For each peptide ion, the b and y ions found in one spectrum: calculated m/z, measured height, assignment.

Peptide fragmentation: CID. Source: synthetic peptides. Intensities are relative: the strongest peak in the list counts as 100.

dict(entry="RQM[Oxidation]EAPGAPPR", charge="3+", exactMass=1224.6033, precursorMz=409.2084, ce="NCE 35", peak_list=[(143.09, 1, "b2++"), (175.12, 1, "y1"), (185.12, 1, "y3++"), (216.60, 1, "b3++"), (220.63, 1, "y4++"), (249.15, 2, "y5++"), (272.17, 1, "y2"), (281.13, 8, "b4++"), (285.17, 2, "b2"), (297.67, 100, "y6++"), (316.64, 50, "b5++"), (333.19, 3, "y7++"), (365.17, 6, "b6++"), (369.22, 11, "y3"), (393.68, 5, "b7++"), (397.71, 7, "y8++"), (429.20, 14, "b8++"), (432.20, 2, "b3"), (440.26, 2, "y4"), (471.23, 1, "y9++"), (477.73, 1, "b9++"), (497.28, 7, "y5"), (526.25, 1, "b10++"), (535.26, 3, "y10++"), (561.24, 10, "b4"), (594.34, 36, "y6"), (632.28, 39, "b5"), (665.37, 1, "y7"), (729.33, 1, "b6"), (786.36, 1, "b7"), (794.42, 1, "y8"), (857.39, 1, "b8")])

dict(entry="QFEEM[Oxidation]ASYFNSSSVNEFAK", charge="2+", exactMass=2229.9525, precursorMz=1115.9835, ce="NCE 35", peak_list=[(365.22, 8, "y3"), (405.18, 8, "b3"), (484.74, 1, "y9++"), (494.26, 7, "y4"), (608.30, 27, "y5"), (615.29, 6, "y11++"), (681.25, 4, "b5"), (707.37, 11, "y6"), (740.34, 4, "y13++"), (752.29, 7, "b6"), (775.86, 7, "y14++"), (794.40, 29, "y7"), (839.32, 17, "b7"), (849.38, 3, "y15++"), (881.44, 36, "y8"), (968.47, 37, "y9"), (978.42, 5, "y17++"), (1002.39, 23, "b8"), (1051.95, 88, "y18++"), (1082.51, 75, "y10"), (1149.46, 13, "b9"), (1229.58, 100, "y11"), (1263.50, 14, "b10"), (1350.53, 11, "b11"), (1392.64, 51, "y12"), (1437.56, 3, "b12"), (1479.68, 41, "y13"), (1550.71, 24, "y14"), (1623.66, 7, "b14"), (1697.75, 8, "y15"), (1737.71, 2, "b15"), (1826.79, 5, "y16"), (1866.75, 4, "b16"), (1955.83, 6, "y17")])

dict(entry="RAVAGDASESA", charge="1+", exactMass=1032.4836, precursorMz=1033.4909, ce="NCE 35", peak_list=[(327.21, 1, "b3"), (393.16, 1, "y4"), (398.25, 1, "b4"), (455.27, 3, "b5"), (464.20, 1, "y5"), (570.30, 100, "b6"), (579.23, 1, "y6"), (636.25, 1, "y7"), (641.34, 5, "b7"), (707.28, 1, "y8"), (728.37, 4, "b8"), (806.35, 1, "y9"), (857.41, 35, "b9"), (877.39, 1, "y10"), (944.44, 9, "b10")])

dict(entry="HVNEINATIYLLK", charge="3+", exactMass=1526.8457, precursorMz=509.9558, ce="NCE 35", peak_list=[(147.11, 1, "y1"), (176.09, 1, "b3++"), (187.14, 1, "y3++"), (237.13, 2, "b2"), (240.61, 2, "b4++"), (260.20, 5, "y2"), (297.16, 48, "b5++"), (325.22, 5, "y5++"), (351.18, 2, "b3"), (354.18, 27, "b6++"), (373.28, 4, "y3"), (375.74, 14, "y6++"), (389.70, 51, "b7++"), (411.26, 9, "y7++"), (440.22, 29, "b8++"), (468.28, 50, "y8++"), (480.22, 100, "b4"), (496.76, 7, "b9++"), (524.82, 3, "y9++"), (536.34, 34, "y4"), (578.29, 9, "b10++"), (589.34, 1, "y10++"), (593.30, 43, "b5"), (634.84, 22, "b11++"), (646.37, 1, "y11++"), (649.43, 42, "y5"), (691.38, 13, "b12++"), (695.90, 1, "y12++"), (707.35, 23, "b6"), (750.48, 50, "y6"), (778.38, 10, "b7"), (821.51, 24, "y7"), (879.43, 3, "b8"), (935.56, 55, "y8"), (992.52, 1, "b9"), (1048.64, 1, "y9"), (1155.58, 1, "b10"), (1177.68, 1, "y10"), (1268.66, 1, "b11")])

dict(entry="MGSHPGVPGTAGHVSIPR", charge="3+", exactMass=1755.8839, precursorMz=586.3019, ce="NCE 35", peak_list=[(175.12, 2, "y1"), (189.07, 1, "b2"), (193.13, 1, "y3++"), (207.08, 1, "b4++"), (272.17, 3, "y2"), (276.10, 2, "b3"), (284.12, 2, "b6++"), (286.18, 1, "y5++"), (354.71, 9, "y6++"), (383.22, 11, "y7++"), (385.26, 16, "y3"), (413.16, 27, "b4"), (418.74, 3, "y8++"), (461.22, 1, "b10++"), (469.26, 5, "y9++"), (472.29, 37, "y4"), (510.21, 7, "b5"), (525.25, 3, "b12++"), (546.30, 44, "y11++"), (567.23, 7, "b6"), (571.36, 39, "y5"), (593.77, 13, "b13++"), (624.35, 9, "y13++"), (643.31, 21, "b14++"), (666.30, 14, "b7"), (672.87, 100, "y14++"), (686.82, 6, "b15++"), (708.42, 8, "y6"), (741.40, 5, "y15++"), (743.37, 10, "b16++"), (763.36, 5, "b8"), (765.44, 15, "y7"), (791.89, 3, "b17++"), (813.43, 2, "y17++"), (820.38, 1, "b9"), (836.47, 4, "y8"), (921.42, 2, "b10"), (937.52, 1, "y9"), (992.46, 4, "b11"), (994.54, 2, "y10"), (1049.48, 8, "b12"), (1091.60, 7, "y11"), (1190.66, 1, "y12"), (1247.69, 1, "y13"), (1485.73, 1, "b16")])

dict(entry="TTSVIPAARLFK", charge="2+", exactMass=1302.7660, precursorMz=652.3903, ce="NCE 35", peak_list=[(203.10, 2, "b2"), (290.13, 1, "b3"), (294.18, 1, "y2"), (353.22, 3, "y6++"), (389.20, 7, "b4"), (401.75, 5, "y7++"), (407.27, 1, "y3"), (449.26, 1, "b9++"), (458.29, 3, "y8++"), (502.29, 5, "b5"), (505.80, 1, "b10++"), (507.83, 2, "y9++"), (551.34, 9, "y10++"), (563.37, 2, "y4"), (579.34, 1, "b11++"), (599.34, 1, "b6"), (601.87, 2, "y11++"), (634.40, 6, "y5"), (670.38, 1, "b7"), (705.44, 2, "y6"), (741.41, 1, "b8"), (802.49, 100, "y7"), (897.52, 1, "b9"), (915.58, 14, "y8"), (1010.60, 2, "b10"), (1014.65, 2, "y9"), (1101.68, 3, "y10"), (1157.67, 3, "b11"), (1202.73, 1, "y11")])

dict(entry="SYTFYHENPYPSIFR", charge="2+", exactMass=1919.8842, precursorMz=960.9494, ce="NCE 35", peak_list=[(322.19, 3, "y2"), (352.15, 2, "b3"), (435.27, 2, "y3"), (440.24, 1, "y7++"), (464.70, 1, "b7++"), (497.26, 1, "y8++"), (499.22, 2, "b4"), (522.30, 3, "y4"), (619.36, 46, "y5"), (630.31, 16, "y10++"), (651.77, 1, "b10++"), (662.28, 3, "b5"), (700.30, 1, "b11++"), (711.84, 11, "y11++"), (782.42, 10, "y6"), (785.38, 13, "y12++"), (799.34, 19, "b6"), (800.36, 4, "b13++"), (835.90, 31, "y13++"), (873.89, 1, "b14++"), (879.47, 100, "y7"), (917.43, 4, "y14++"), (928.38, 50, "b7"), (993.52, 77, "y8"), (1042.43, 54, "b8"), (1122.56, 58, "y9"), (1139.48, 4, "b9"), (1259.62, 67, "y10"), (1302.54, 37, "b10"), (1399.60, 2, "b11"), (1422.68, 20, "y11"), (1486.63, 1, "b12"), (1569.75, 4, "y12"), (1599.71, 5, "b13"), (1670.80, 1, "y13"), (1746.78, 7, "b14"), (1833.86, 1, "y14")])

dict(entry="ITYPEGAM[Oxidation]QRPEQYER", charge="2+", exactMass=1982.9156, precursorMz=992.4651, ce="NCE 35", peak_list=[(378.20, 1, "b3"), (467.22, 5, "y3"), (475.26, 2, "b4"), (553.27, 2, "y8++"), (582.28, 3, "b10++"), (595.28, 63, "y4"), (604.30, 8, "b5"), (626.79, 2, "y9++"), (630.81, 7, "b11++"), (661.32, 1, "b6"), (662.31, 2, "y10++"), (690.82, 100, "y11++"), (695.33, 3, "b12++"), (724.33, 6, "y5"), (755.34, 7, "y12++"), (759.36, 4, "b13++"), (803.87, 17, "y13++"), (821.38, 70, "y6"), (879.39, 8, "b8"), (885.40, 25, "y14++"), (905.41, 10, "b15++"), (935.92, 14, "y15++"), (977.48, 13, "y7"), (1105.54, 9, "y8"), (1163.55, 33, "b10"), (1252.57, 1, "y9"), (1260.60, 1, "b11"), (1380.63, 1, "y11"), (1389.65, 66, "b12"), (1517.71, 7, "b13"), (1680.77, 6, "b14"), (1809.81, 51, "b15")])

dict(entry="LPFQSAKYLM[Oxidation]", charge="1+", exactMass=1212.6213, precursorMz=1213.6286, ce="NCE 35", peak_list=[(358.21, 1, "b3"), (442.20, 2, "y3"), (486.27, 4, "b4"), (570.30, 7, "y4"), (573.30, 3, "b5"), (641.33, 6, "y5"), (644.34, 10, "b6"), (728.36, 6, "y6"), (772.44, 35, "b7"), (856.42, 5, "y7"), (935.50, 43, "b8"), (1003.49, 10, "y8"), (1048.58, 100, "b9"), (1100.54, 4, "y9")])

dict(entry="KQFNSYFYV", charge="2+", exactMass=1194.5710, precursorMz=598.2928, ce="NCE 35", peak_list=[(257.16, 2, "b2"), (281.15, 58, "y2"), (303.16, 1, "b5++"), (384.69, 1, "b6++"), (404.23, 9, "b3"), (428.22, 14, "y3"), (458.22, 12, "b7++"), (518.27, 20, "b4"), (539.75, 67, "b8++"), (591.28, 1, "y4"), (605.30, 7, "b5"), (678.31, 7, "y5"), (768.37, 27, "b6"), (792.36, 5, "y6"), (915.44, 100, "b7"), (939.42, 4, "y7"), (1067.48, 1, "y8"), (1078.50, 37, "b8")])

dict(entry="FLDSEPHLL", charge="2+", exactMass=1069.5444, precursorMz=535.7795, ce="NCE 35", peak_list=[(240.15, 1, "y4++"), (245.19, 9, "y2"), (261.16, 27, "b2"), (348.19, 3, "y6++"), (376.19, 15, "b3"), (382.24, 4, "y3"), (413.69, 12, "b7++"), (462.25, 8, "y8++"), (463.22, 7, "b4"), (470.23, 61, "b8++"), (479.30, 63, "y4"), (592.26, 15, "b5"), (608.34, 5, "y5"), (689.31, 5, "b6"), (695.37, 16, "y6"), (810.40, 100, "y7"), (826.37, 14, "b7"), (923.48, 6, "y8"), (939.46, 10, "b8")])

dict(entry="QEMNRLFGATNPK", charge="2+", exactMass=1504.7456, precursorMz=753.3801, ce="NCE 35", peak_list=[(244.17, 31, "y2"), (258.11, 4, "b2"), (294.16, 1, "y6++"), (358.21, 10, "y3"), (367.70, 1, "y7++"), (389.15, 4, "b3"), (424.24, 3, "y8++"), (459.26, 18, "y4"), (460.23, 4, "b7++"), (502.29, 2, "y9++"), (503.19, 3, "b4"), (524.26, 2, "b9++"), (530.29, 11, "y5"), (559.31, 6, "y10++"), (587.31, 32, "y6"), (624.83, 65, "y11++"), (631.80, 11, "b11++"), (659.29, 15, "b5"), (680.33, 17, "b12++"), (689.35, 19, "y12++"), (734.38, 30, "y7"), (772.38, 11, "b6"), (847.47, 14, "y8"), (919.45, 26, "b7"), (976.47, 13, "b8"), (1003.57, 3, "y9"), (1047.50, 29, "b9"), (1117.61, 6, "y10"), (1148.55, 31, "b10"), (1248.65, 7, "y11"), (1262.59, 100, "b11"), (1359.65, 2, "b12"), (1377.69, 7, "y12")])

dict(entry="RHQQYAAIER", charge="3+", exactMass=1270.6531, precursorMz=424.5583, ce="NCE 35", peak_list=[(147.59, 2, "b2++"), (175.12, 12, "y1"), (209.13, 2, "y3++"), (211.62, 8, "b3++"), (244.65, 2, "y4++"), (275.65, 48, "b4++"), (280.16, 2, "y5++"), (294.17, 26, "b2"), (304.16, 12, "y2"), (357.18, 100, "b5++"), (361.70, 7, "y6++"), (392.70, 83, "b6++"), (417.25, 32, "y3"), (484.76, 3, "b8++"), (488.28, 81, "y4"), (489.75, 25, "y8++"), (549.28, 19, "b9++"), (550.28, 23, "b4"), (558.28, 1, "y9++"), (559.32, 62, "y5"), (713.35, 4, "b5"), (722.38, 27, "y6"), (784.38, 3, "b6"), (850.44, 3, "y7"), (855.42, 3, "b7"), (968.51, 1, "b8"), (978.50, 1, "y8")])

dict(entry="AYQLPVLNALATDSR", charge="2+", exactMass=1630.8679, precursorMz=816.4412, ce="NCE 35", peak_list=[(235.11, 1, "b2"), (262.15, 3, "y2"), (363.17, 19, "b3"), (367.20, 1, "y7++"), (377.18, 2, "y3"), (424.22, 1, "y8++"), (476.25, 16, "b4"), (478.23, 6, "y4"), (530.29, 1, "y10++"), (549.26, 11, "y5"), (573.30, 1, "b5"), (578.82, 4, "y11++"), (635.36, 5, "y12++"), (662.35, 6, "y6"), (672.37, 4, "b6"), (699.39, 6, "y13++"), (733.38, 5, "y7"), (780.92, 1, "y14++"), (785.46, 8, "b7"), (847.43, 12, "y8"), (899.50, 2, "b8"), (960.51, 8, "y9"), (970.54, 3, "b9"), (1059.58, 3, "y10"), (1083.62, 8, "b10"), (1154.66, 5, "b11"), (1156.63, 100, "y11"), (1255.70, 2, "b12"), (1269.72, 11, "y12"), (1370.73, 1, "b13"), (1397.77, 1, "y13"), (1457.76, 1, "b14")])